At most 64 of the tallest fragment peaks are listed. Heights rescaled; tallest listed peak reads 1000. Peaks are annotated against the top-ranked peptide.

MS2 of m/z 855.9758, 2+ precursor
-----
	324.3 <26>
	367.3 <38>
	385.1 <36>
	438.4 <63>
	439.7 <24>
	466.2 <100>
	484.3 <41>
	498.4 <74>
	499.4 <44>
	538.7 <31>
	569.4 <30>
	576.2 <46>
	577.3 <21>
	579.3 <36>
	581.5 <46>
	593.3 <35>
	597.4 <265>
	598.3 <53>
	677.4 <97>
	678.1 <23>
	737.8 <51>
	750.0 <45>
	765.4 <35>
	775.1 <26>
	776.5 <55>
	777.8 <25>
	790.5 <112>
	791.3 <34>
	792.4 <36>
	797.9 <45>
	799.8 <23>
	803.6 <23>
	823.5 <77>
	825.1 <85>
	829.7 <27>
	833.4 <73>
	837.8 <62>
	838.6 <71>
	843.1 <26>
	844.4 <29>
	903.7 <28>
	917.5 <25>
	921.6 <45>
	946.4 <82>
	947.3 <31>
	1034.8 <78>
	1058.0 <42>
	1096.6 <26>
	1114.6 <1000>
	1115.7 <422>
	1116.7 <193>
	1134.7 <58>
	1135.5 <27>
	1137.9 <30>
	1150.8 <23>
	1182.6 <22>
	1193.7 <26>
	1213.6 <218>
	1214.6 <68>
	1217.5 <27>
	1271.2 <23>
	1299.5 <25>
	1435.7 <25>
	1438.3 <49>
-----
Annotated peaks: 1114.6: y11, 1115.7: y11 13C, 597.4: b6, 1213.6: y12, 790.5: y7, 677.4: y6, 946.4: y9, 1034.8: b11, 498.4: b5, 1214.6: y12 13C, 598.3: b6 13C, 576.2: y5, 921.6: b10, 367.3: b4-H2O, 385.1: b4, 579.3: b6-H2O, 765.4: b8, 791.3: y7 13C, 947.3: y9 13C, 569.4: a6, 1096.6: y11-H2O, 1435.7: b15, 577.3: y5 13C
Assignment: GVLDIVPAGVLTGDQTR [99%]
Molecular formula: C74H127N21O25; Share of listed intensity explained: 61%; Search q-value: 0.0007; Source protein: Fructose-bisphosphate aldolase (M408DRAFT_20472, A0A0C2X1K4); Location: 2-18; Precursor neutral mass: 1709.937 Da; Order not shown by the fragments: G1-D4, P7-A8, G9-V10, G13-Q15, T16-R17

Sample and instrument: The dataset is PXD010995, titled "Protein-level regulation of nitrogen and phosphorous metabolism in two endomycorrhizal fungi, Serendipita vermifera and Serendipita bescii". The material is from Serendipita vermifera MAFF 305830. Recorded for this sample: method: 2D LC-MS/MS, LTQ Orbitrap. Proteins were digested with trypsin. Expect fragment mass errors of up to 0.5 m/z.